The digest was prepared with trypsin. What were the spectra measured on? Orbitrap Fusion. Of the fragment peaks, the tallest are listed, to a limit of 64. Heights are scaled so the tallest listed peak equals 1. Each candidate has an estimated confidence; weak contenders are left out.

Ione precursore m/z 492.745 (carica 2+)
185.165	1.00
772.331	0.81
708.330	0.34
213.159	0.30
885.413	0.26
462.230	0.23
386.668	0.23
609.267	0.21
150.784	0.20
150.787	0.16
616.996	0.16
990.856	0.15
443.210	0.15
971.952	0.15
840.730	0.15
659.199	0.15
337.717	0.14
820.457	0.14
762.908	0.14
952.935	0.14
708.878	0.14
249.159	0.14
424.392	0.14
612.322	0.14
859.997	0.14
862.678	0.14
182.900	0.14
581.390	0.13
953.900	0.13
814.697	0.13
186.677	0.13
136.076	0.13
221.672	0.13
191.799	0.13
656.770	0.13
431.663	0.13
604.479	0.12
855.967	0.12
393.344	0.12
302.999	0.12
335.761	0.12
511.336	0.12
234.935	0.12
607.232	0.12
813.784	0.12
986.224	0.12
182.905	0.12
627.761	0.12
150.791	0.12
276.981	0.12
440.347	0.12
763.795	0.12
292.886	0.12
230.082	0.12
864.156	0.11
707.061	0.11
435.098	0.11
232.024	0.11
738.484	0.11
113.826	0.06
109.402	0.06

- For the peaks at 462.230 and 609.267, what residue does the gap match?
  The difference is 147.037, which corresponds to methionine (M) with oxidation, residue mass 147.035.

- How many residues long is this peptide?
  Length: 8 residues.

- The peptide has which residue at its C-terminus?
  K, that is, lysine.

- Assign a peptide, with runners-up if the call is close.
  VLYM[Oxidation]SNNK - very strong

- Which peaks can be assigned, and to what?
  136.076 = immonium Y, 185.165 = a2, 213.159 = b2, 386.668 = y6^2, 443.210 = y7^2, 462.230 = y4, 609.267 = y5, 708.330 = y6-CH4SO, 772.331 = y6, 885.413 = y7

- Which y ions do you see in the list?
  y4, y5, y6 and y7.

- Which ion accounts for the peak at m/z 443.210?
  You are looking at y7^2 at m/z 443.210, which corresponds to the last 7 residues (LYMSNNK), charge 2+.

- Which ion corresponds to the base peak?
  m/z 185.165, ion a2, the first 2 residues (VL), charge 1+, minus CO.

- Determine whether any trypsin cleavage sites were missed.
  Zero.